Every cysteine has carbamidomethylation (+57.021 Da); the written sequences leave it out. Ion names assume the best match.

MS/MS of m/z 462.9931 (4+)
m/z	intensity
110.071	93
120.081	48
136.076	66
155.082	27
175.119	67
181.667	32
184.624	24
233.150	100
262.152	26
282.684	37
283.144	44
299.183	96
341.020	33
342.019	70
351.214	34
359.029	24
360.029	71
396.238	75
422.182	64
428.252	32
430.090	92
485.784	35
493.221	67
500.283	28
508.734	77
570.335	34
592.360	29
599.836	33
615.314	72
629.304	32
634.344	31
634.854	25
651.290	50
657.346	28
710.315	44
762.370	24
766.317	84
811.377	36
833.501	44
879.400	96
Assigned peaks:
* 175.119 = y(1)
* 262.152 = y(2)
* 422.182 = y(3)
* 493.221 = y(4)
* 651.290 = y(6)
* 766.317 = y(7)
* 879.400 = y(8)
* 508.734 = y(9)^2
* 629.304 = y(12)^2
* 299.183 = b(3)
* 396.238 = b(4)
* 592.360 = b(6)
* 833.501 = b(9)
* 485.784 = b(10)^2
* 599.836 = b(12)^2
* 351.214 = int(RPP)
* 110.071 = H immonium
Possible sequences:
- AARPPVAGLHLDSAACSR | 99%
PTMs: only the fixed ones | Calculated monoisotopic mass: 1847.9424 Da | Error: +0.5 ppm | Share of listed intensity explained: 49% | Cleavages seen: 11 of 17 | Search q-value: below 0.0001 | From protein: Probable hercynylcysteine sulfoxide lyase (egtE, O69668) | Residues: 20-37 | Species: Mycobacterium tuberculosis | Precursor neutral mass: 1847.943 Da

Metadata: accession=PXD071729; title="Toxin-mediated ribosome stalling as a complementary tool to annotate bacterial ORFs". Sample from Mycobacterium tuberculosis H37Rv. The proteins underwent trypsin digestion. Spectra from Orbitrap Eclipse.